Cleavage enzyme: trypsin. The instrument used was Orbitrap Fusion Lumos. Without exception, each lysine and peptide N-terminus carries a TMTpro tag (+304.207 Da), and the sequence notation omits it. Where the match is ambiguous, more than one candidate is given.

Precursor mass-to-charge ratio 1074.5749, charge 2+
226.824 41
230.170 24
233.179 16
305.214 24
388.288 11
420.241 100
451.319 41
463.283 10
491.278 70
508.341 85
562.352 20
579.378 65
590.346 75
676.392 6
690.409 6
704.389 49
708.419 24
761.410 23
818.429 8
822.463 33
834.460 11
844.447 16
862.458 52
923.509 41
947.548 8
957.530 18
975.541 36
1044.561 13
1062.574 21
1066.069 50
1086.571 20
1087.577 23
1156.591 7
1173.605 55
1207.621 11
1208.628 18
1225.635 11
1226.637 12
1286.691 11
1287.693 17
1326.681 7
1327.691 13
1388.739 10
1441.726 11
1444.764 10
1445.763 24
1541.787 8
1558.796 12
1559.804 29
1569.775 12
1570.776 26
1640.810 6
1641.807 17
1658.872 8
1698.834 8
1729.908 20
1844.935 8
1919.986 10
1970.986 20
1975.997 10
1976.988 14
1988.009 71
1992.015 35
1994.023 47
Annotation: 451.319 y1, 508.341 y2, 579.378 y3, 708.419 y4, 822.463 y5, 923.509 y6, 1086.571 y7, 1173.605 y8, 1286.691 y9, 1444.764 y11, 1558.796 y12, 420.241 b1, 491.278 b2, 590.346 b3, 704.389 b4, 761.410 b5, 862.458 b6, 975.541 b7, 1062.574 b8, 1225.635 b9, 1326.681 b10, 1569.775 b12, 1640.810 b13, 690.409 y4-H2O, 1541.787 y12-NH3, 844.447 b6-H2O, 957.530 b7-H2O, 1044.561 b8-H2O, 1207.621 b9-H2O, 463.283 a2, 562.352 a3, 676.392 a4, 834.460 a6, 947.548 a7, 1066.069 p-NH3++, 305.214 intact tag, 1087.577 y7 M+1, 1226.637 b9 M+1, 1287.693 y9 M+1
Proposed peptide: DAVNGTISYTNEAGK
Chance of being right: 99%
Runners-up: none
Error: -0.1 ppm; Intensity explained: 69%; Bonds covered: 14 of 14; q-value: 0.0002